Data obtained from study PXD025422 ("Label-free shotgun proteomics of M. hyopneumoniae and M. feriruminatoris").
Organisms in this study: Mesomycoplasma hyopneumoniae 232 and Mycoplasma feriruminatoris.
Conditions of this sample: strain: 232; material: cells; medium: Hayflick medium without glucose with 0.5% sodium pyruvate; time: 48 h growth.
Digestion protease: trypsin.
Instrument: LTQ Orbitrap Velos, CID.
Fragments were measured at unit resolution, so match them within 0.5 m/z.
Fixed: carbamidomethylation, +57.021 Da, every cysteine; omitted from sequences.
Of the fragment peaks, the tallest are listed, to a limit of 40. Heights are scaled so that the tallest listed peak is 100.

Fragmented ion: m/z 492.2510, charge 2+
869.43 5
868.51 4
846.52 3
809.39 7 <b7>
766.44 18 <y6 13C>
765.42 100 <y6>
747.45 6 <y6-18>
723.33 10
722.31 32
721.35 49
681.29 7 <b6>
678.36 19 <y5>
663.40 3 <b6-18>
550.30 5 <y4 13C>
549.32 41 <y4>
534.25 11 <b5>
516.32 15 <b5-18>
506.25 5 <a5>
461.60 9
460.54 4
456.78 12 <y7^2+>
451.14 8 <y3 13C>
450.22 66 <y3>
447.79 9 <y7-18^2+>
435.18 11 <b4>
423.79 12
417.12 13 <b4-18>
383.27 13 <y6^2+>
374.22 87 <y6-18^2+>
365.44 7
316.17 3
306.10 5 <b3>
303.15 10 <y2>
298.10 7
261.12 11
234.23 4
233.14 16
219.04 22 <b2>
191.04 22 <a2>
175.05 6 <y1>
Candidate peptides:
#1 AFSEVFQR (firm, 99%)
Theoretical neutral mass: 982.4872 Da; Error: +0.2 ppm; Bond coverage: 7 of 7; Taxon: Mesomycoplasma hyopneumoniae; Neutral mass: 982.487 Da